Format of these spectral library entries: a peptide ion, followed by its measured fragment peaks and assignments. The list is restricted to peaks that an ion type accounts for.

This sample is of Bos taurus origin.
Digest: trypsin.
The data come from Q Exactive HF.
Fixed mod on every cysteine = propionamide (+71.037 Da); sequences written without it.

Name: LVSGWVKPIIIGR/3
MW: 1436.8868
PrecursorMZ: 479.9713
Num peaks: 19
159.0915 42 immonium W
171.1135 6 internal-IG
175.1187 19 y1+
185.1648 100 a2+
213.1600 28 b2+
228.1712 7 internal-VK
244.1076 8 internal-GW
324.2277 6 internal-PII
331.1403 48 internal-SGW
345.2246 9 y3+
398.7733 6 y7++
430.2094 12 internal-VSGW
458.3080 8 y4+
541.3455 8 y9++
613.3737 62 y11++
662.9058 7 y12++
668.4434 100 y6+
796.5337 30 y7+
895.6011 16 y8+
P(correct): 99%

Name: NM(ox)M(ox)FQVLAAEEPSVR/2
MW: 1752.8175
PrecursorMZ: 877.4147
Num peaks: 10
175.1189 32 y1+
262.0853 41 b2+
345.1204 21 b3-CH4SO+
409.1190 23 b3+
458.2699 65 y4+
787.3913 65 y7+
858.4238 64 y8+
971.5161 100 y9+
1070.5809 52 y10+
1198.6414 40 y11+
P(correct): 99%